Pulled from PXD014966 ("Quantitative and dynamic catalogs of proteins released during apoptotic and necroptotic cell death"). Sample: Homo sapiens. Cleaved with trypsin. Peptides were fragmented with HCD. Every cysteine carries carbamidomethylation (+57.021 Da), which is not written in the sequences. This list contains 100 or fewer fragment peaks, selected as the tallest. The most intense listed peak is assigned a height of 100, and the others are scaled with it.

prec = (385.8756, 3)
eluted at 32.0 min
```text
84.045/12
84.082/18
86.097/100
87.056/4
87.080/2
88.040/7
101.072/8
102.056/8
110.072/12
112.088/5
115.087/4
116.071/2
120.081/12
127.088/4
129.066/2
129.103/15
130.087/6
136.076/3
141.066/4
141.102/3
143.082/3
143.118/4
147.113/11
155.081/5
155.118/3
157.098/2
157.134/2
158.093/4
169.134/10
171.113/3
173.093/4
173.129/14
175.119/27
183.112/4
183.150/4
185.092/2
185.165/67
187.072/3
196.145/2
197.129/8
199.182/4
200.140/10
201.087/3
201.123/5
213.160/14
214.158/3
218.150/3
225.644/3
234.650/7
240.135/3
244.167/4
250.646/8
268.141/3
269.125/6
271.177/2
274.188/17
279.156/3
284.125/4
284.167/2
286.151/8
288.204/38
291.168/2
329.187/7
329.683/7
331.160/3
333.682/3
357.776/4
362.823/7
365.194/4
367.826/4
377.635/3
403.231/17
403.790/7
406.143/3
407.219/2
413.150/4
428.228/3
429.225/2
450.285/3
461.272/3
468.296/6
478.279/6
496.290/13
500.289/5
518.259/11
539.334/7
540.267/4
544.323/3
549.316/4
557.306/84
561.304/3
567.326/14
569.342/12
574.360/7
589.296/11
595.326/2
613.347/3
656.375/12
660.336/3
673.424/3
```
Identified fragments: 84.045 imm. E-H2O, 86.097 imm. L/I, 88.040 imm. D, 102.056 a1, 112.088 imm. R-NH3, 158.093 y1-NH3, 175.119 y1, 240.135 b4-NH3++, 268.141 b2-H2O, 269.125 b2-NH3, 271.177 y2-NH3, 284.167 b5++, 286.151 b2, 288.204 y2, 365.194 b3-H2O, 403.231 y3, 468.296 a4, 478.279 b4-H2O, 496.290 b4, 518.259 y4, 539.334 a5, 549.316 b5-H2O, 567.326 b5, 589.296 y5, 660.336 y6
Top candidate: ERPLAADDLR
Confidence: very strong
Calculated monoisotopic mass: 1154.6044 Da
Error: +0.5 ppm
Share of listed intensity explained: 37%
Backbone bonds with an ion: 7 of 9
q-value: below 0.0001
Precursor neutral mass: 1154.605 Da